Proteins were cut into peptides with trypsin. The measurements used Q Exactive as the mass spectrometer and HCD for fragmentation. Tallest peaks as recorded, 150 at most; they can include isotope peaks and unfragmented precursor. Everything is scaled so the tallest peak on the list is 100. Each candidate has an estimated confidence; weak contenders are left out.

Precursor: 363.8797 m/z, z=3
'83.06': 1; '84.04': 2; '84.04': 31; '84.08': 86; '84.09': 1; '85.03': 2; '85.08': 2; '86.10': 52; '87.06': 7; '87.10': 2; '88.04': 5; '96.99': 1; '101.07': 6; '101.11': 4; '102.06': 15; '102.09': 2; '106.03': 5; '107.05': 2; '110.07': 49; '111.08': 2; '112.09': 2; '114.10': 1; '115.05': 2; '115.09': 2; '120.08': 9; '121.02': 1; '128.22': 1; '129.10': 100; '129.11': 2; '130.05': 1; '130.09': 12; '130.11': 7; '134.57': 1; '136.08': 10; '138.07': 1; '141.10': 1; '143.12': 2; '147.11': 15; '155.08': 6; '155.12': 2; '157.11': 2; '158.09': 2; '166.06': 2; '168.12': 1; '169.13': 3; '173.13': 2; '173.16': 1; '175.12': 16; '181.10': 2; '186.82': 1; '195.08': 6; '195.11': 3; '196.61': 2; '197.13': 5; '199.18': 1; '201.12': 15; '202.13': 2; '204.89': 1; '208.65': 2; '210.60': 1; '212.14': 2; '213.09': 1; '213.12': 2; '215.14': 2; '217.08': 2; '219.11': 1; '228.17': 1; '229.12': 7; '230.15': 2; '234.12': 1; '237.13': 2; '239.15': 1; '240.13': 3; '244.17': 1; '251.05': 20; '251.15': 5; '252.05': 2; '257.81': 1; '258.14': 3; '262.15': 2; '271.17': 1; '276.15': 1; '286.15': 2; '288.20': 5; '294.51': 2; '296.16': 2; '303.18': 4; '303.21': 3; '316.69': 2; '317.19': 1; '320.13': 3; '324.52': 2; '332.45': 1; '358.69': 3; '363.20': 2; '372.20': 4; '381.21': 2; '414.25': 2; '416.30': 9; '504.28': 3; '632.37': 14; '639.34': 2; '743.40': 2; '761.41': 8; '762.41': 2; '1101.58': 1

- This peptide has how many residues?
  9 amino acid residues.

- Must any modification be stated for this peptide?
  Nope.

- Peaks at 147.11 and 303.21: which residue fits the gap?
  The observed gap, 156.10, agrees with the residue mass of arginine (R), 156.10.

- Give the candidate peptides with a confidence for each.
  TKVESEIRK
Confidence: confident

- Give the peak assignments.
  y1-H2O+ (129.10), immonium K-NH3 (84.08), immonium L/I (86.10), immonium E-H2O (84.04), y1+ (147.11), immonium E (102.06), y5+ (632.37), y1-NH3+ (130.09), y3+ (416.30), y6+ (761.41), y6-H2O++ (372.20), immonium K (101.11), y2+ (303.21), immonium R-NH3 (112.09), y3++ (208.65), y5++ (316.69), immonium K-NH3 isotope (85.08), y6++ (381.21), immonium L/I isotope (87.10), y6+ isotope (762.41), b2+ (230.15), b2-H2O+ (212.14), b2-NH3+ (213.12), y6-H2O+ (743.40), y5++ isotope (317.19)

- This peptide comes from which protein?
  Golgin subfamily B member 1 (GOLGB1, Q14789), residues 1980 to 1988.

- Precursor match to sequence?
  The error is -1.6 ppm, given a calculated m/z of 363.8803.